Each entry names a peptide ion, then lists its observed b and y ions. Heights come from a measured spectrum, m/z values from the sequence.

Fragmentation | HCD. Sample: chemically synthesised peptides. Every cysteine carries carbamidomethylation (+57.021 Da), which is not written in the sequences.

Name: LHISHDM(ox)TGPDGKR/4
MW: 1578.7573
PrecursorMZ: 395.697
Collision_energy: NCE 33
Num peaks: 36
152.111 49 y2++
175.119 441 y1
180.621 999 y3++
235.122 26 b6+++
251.150 537 b2
284.134 5 b7+++
286.661 182 y5++
294.666 30 b5++
303.214 84 y2
315.172 142 y6++
352.180 145 b6++
360.235 514 y3
364.234 64 b3
365.696 39 y7++
377.173 25 y10+++
406.184 45 y11+++
425.697 63 b7++
443.879 21 y12+++
451.266 14 b4
469.222 5 b13+++
475.262 296 y4
489.565 34 y13+++
496.727 33 y9++
504.732 48 b9++
565.256 48 y10++
572.315 250 y5
588.325 5 b5
608.772 61 y11++
629.337 169 y6
665.314 11 y12++
703.352 24 b6
730.384 86 y7
850.388 7 b7
877.420 8 y8
992.447 18 y9
1008.457 7 b9

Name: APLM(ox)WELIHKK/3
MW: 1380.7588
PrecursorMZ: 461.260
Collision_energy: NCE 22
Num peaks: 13
147.113 193 y1
169.097 239 b2
263.179 59 y4++
319.721 86 y5++
412.267 256 y3
525.351 97 y4
550.800 373 y8++
607.342 999 y9++
618.334 209 b10++
638.435 63 y5
655.868 972 y10++
744.339 74 b6
857.423 103 b7

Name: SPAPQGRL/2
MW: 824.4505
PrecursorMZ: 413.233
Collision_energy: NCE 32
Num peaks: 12
185.092 407 b2
256.129 121 b3
285.672 397 y5++
288.203 3 y2
321.190 20 y6++
345.224 72 y3
347.685 3 b7++
369.716 35 y7++
473.283 152 y4
570.336 999 y5
641.373 421 y6
738.426 34 y7

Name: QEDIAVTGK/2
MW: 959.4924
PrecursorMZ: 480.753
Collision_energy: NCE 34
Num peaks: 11
147.113 262 y1
204.134 537 y2
258.108 56 b2
305.182 999 y3
373.135 42 b3
404.250 316 y4
475.287 839 y5
588.372 153 y6
703.398 269 y7
814.394 15 b8
832.441 69 y8

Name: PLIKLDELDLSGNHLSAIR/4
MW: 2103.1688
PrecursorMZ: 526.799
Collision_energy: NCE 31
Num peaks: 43
175.119 167 y1
211.144 330 b2
288.203 23 y2
324.228 103 b3
340.721 156 b6++
348.711 181 y6++
356.537 18 y10+++
359.240 78 y3
405.242 123 b7++
405.733 113 y7++
432.574 19 y12+++
434.243 209 y8++
446.272 704 y4
452.323 45 b4
461.784 123 b8++
477.759 890 y9++
515.947 110 b14+++
519.297 343 b9++
534.301 619 y10++
559.356 365 y5
565.407 39 b5
575.840 57 b10++
582.653 40 b16+++
591.815 999 y11++
594.323 311 y16+++
632.018 357 y17+++
648.357 262 y12++
669.713 272 y18+++
680.434 62 b6
696.415 87 y6
704.888 66 b13++
712.878 110 y13++
770.392 145 y14++
773.417 32 b14++
809.477 211 b7
826.934 213 y15++
867.480 61 y8
890.981 81 y16++
922.561 60 b8
954.512 94 y9
1037.588 100 b9
1067.596 23 y10
1182.623 28 y11

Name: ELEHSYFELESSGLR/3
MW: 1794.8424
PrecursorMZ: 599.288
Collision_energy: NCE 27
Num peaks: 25
175.119 68 y1
216.632 21 y4++
243.134 128 b2
260.148 23 y5++
288.203 33 y2
324.669 9 y6++
345.224 161 y3
380.169 10 b6++
381.211 61 y7++
432.257 273 y4
453.703 34 b7++
518.225 139 b8++
519.289 999 y5
574.767 49 b9++
596.267 48 b5
639.288 8 b10++
648.331 841 y6
759.331 140 b6
761.415 345 y7
777.365 27 y13++
890.458 99 y8
906.399 220 b7
1035.442 659 b8
1148.526 127 b9
1277.568 12 b10